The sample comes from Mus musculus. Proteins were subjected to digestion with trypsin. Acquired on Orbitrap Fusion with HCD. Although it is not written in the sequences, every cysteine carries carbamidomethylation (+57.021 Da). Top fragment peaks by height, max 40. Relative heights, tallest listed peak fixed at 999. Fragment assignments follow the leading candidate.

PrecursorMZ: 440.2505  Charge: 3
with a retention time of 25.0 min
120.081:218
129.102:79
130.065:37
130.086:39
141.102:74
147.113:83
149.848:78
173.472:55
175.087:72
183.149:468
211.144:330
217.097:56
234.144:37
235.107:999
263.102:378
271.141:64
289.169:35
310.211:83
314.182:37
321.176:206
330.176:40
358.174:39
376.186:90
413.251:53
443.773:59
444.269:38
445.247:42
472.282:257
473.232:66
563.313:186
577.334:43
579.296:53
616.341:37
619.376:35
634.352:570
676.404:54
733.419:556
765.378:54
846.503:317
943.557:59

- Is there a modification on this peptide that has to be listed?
  Yes, namely a diglycine remnant of ubiquitin on K8.

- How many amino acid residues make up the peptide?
  11 residues.

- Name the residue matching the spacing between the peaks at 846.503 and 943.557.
  Spacing 97.054 -> proline (P), residue mass 97.053.

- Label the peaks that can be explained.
  120.081: immonium F; 129.102: y1-18; 130.086: y1-17; 147.113: y1; 183.149: int. LP-28; 211.144: int. LP; 234.144: y2; 235.107: a2; 263.102: b2; 310.211: int. PLV; 314.182: int. AK(gg); 321.176: y3; 330.176: int. K(gg)S; 358.174: b3-18; 376.186: b3; 413.251: int. VAK(gg); 472.282: y8(2+); 563.313: y4; 616.341: y5-18; 634.352: y5; 733.419: y6; 846.503: y7; 943.557: y8

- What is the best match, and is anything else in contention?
  DFLPLVAK(gg)SSK
Assignment confidence: high, 99%
Alternative assignments: n/a

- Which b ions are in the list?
  b2 and b3.

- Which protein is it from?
  Dihydropyrimidine dehydrogenase [NADP(+)] (Dpyd, Q8CHR6), residues 308 to 318.